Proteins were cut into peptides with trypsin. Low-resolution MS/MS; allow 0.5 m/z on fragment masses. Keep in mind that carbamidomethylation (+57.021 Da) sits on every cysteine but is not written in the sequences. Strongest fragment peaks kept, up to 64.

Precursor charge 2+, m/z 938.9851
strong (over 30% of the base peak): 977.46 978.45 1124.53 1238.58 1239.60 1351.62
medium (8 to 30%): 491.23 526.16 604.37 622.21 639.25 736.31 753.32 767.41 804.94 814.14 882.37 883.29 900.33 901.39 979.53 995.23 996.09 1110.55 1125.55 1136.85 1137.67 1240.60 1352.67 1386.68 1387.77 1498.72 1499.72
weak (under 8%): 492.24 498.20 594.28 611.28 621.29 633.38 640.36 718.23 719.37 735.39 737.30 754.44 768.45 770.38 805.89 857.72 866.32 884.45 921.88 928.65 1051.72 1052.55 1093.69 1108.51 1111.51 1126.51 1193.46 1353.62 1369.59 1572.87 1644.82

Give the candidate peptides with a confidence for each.
YSQFINFPIYIWASK (99%)

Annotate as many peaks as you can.
491.23 y4, 492.24 y4 isotope, 498.20 a4, 526.16 b4, 604.37 y5, 611.28 a5, 621.29 b5-H2O, 622.21 b5-NH3, 639.25 b5, 640.36 b5 isotope, 735.39 b6-H2O, 736.31 b6-NH3, 737.30 b6-NH3 isotope, 753.32 b6, 754.44 b6 isotope, 767.41 y6, 768.45 y6 isotope, 804.94 y13-H2O^2+, 814.14 y13^2+, 882.37 b7-H2O, 883.29 b7-NH3, 884.45 b7-NH3 isotope, 900.33 b7, 901.39 b7 isotope, 977.46 y8, 978.45 y8 isotope, 1110.55 b9, 1111.51 b9 isotope, 1124.53 y9, 1125.55 y9 isotope, 1238.58 y10, 1239.60 y10 isotope, 1351.62 y11, 1352.67 y11 isotope, 1369.59 b11-NH3, 1386.68 b11, 1387.77 b11 isotope, 1498.72 y12, 1499.72 y12 isotope